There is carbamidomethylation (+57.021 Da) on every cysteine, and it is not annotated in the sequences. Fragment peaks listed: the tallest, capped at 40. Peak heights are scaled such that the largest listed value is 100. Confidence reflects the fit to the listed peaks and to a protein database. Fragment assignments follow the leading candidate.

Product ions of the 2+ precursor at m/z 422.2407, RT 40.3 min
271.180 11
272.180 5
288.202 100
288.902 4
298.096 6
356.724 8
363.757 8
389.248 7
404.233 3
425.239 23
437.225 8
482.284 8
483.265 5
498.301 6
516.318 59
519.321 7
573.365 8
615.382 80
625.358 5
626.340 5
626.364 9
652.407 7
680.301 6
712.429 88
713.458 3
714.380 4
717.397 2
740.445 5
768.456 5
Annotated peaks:
| m/z | ion |
|---|---|
| 288.20 | y2 |
| 712.43 | y6 |
| 615.38 | y5 |
| 516.32 | y4 |
| 425.24 | internal PVID |
| 271.18 | y2-NH3 |
| 356.72 | y6(2+) |
| 498.30 | y4-H2O |
Ranking: {"MPVIDLR": 0.95}
Theoretical neutral mass: 842.4684 Da | Error: -1.9 ppm | Taxon: Caulobacter vibrioides | Termini: one end was not made by the enzyme | Order taken from the database: I4-D5, L6-R7

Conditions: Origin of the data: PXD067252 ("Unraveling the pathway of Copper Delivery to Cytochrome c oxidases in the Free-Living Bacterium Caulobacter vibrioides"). Sampled organism(s): Caulobacter vibrioides NA1000. Sample details: strain: NA1000; material: whole cells. Proteolytic enzyme: trypsin. The instrument used was timsTOF Pro.